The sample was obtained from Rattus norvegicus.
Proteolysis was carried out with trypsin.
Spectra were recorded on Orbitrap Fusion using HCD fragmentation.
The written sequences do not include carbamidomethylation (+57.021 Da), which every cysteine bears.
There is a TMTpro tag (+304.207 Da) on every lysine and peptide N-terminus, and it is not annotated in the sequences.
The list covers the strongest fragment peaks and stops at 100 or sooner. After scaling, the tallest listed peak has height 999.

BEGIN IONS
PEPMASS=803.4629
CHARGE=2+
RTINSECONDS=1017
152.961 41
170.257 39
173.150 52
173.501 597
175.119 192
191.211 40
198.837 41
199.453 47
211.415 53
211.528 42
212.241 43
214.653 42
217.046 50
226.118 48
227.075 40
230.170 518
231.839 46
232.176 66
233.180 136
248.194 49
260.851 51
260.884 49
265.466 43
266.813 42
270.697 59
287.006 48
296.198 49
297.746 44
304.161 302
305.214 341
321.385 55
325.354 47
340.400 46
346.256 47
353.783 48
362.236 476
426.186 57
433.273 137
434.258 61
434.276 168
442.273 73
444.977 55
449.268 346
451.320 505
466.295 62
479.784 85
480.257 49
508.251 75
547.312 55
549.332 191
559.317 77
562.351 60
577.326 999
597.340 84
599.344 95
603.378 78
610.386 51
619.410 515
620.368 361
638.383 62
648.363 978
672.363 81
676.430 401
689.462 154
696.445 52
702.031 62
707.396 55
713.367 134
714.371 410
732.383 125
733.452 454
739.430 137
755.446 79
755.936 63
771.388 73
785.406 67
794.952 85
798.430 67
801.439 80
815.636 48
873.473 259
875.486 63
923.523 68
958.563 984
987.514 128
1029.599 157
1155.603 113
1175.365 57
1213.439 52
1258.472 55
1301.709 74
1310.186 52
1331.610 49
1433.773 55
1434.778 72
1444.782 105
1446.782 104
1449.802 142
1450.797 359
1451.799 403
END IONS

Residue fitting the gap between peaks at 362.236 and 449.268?
The distance between the peaks is 87.032, which fits the residue mass of serine (S), 87.032.

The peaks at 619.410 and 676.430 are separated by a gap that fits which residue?
Between the peaks lies a gap of 57.020, matching glycine (G), for which the residue mass is 57.021.

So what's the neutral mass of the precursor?
Applying (m/z − 1.00728) × 2 yields 1604.911 Da.

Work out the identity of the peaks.
mz,ion
451.320,y1
619.410,y3
676.430,y4
733.452,y5
958.563,y7
479.784,y7(2+)
1029.599,y8
362.236,b1
449.268,b2
577.326,b3
648.363,b4
873.473,b6
987.514,b8
1155.603,b10
559.317,b3-18
549.332,a3
620.368,a4
794.952,parent-17(2+)
226.118,int. PQ
508.251,int. PQGGPA
305.214,intact tag

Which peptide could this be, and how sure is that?
  GSQAPQGGPAK - 0.99

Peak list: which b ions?
b1, b2, b3, b4, b6, b8 and b10.

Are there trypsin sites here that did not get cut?
The peptide contains none.

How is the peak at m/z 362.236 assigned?
The peak at m/z 362.236 is the ion b1, which here means the first residue (G), charge 1+.